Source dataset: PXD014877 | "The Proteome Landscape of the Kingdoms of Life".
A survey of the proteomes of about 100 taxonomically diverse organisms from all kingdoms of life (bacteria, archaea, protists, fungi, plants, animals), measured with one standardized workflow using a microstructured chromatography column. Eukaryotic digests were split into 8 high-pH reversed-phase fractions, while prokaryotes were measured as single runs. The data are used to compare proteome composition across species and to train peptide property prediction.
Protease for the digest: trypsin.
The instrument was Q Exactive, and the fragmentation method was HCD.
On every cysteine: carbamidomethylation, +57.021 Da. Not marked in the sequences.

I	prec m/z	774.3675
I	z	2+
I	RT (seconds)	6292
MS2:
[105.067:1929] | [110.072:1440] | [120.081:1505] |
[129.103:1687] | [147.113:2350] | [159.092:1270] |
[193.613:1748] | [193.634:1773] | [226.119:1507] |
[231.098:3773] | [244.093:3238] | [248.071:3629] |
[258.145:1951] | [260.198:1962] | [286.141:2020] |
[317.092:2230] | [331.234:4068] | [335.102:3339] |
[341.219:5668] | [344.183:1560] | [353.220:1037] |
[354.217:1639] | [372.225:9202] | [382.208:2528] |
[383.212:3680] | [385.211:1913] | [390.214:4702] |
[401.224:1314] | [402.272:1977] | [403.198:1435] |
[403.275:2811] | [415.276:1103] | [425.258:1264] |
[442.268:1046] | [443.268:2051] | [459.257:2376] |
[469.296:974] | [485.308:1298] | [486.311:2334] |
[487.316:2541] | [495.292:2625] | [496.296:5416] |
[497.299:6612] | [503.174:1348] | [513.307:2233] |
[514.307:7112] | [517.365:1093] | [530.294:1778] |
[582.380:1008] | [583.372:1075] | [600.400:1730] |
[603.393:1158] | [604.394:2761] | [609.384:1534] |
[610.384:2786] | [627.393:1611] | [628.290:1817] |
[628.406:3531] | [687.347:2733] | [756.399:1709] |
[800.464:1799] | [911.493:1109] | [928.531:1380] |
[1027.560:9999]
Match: SCSWPAYQGGLPPK (confidence 60%); else none of these (confidence 40%)
Neutral mass: 1546.720 Da
Labelled peaks: 147.113 y1 +K | 341.219 y3 +PP | 1027.560 y10 | 248.071 b2 +SC | 335.102 b3 +S | 129.103 y1-H2O | 317.092 b3-H2O | 503.174 b4-H2O | 159.092 imm(W)